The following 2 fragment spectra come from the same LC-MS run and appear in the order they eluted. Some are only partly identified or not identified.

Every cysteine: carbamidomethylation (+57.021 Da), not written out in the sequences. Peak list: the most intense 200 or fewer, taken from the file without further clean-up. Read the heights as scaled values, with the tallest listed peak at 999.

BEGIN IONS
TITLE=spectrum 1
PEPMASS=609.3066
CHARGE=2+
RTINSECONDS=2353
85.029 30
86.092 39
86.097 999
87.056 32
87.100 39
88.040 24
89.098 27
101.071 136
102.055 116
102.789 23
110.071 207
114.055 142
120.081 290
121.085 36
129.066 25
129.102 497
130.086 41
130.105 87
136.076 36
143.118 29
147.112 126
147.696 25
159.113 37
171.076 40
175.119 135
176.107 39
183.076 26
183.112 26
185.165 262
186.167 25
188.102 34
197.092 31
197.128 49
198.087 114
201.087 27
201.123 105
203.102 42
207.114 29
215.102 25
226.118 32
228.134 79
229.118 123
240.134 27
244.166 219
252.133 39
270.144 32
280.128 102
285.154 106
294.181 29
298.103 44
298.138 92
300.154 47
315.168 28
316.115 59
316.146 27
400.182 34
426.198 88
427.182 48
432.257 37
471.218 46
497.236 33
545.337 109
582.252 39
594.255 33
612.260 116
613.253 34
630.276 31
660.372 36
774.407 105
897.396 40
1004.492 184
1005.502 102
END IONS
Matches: no reliable match

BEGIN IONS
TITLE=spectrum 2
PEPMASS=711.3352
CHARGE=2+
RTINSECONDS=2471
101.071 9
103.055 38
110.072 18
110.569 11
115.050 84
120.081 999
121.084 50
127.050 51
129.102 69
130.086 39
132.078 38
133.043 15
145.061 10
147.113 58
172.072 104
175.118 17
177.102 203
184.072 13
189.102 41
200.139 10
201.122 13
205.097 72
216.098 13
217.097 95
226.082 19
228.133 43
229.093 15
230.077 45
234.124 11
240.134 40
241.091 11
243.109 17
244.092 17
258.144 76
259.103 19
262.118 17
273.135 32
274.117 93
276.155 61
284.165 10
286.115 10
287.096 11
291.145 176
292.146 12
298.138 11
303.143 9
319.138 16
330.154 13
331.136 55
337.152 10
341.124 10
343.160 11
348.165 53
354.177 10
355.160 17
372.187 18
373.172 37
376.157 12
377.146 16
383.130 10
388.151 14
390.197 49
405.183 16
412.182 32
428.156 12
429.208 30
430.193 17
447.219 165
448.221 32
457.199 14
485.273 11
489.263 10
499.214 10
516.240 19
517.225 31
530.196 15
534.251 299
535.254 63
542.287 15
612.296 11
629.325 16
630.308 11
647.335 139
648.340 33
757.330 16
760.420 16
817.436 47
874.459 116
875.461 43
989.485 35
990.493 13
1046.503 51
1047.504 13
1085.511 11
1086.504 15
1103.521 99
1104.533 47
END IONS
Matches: no confident match

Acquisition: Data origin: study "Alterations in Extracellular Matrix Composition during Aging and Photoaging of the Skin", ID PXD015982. The biological source of the sample is Homo sapiens. The study examines how intrinsic aging and photoaging change the proteomic composition of the human dermal extracellular matrix. Skin from six donors in two groups (likely young and aged) was sampled at the hip, the inner arm (sun-protected) and the forearm (sun-exposed). Each sample was split into sequential cellular, soluble ECM and insoluble ECM fractions, which were analysed separately. The enzyme used for digestion was trypsin. Acquisition instrument: LTQ Orbitrap Velos.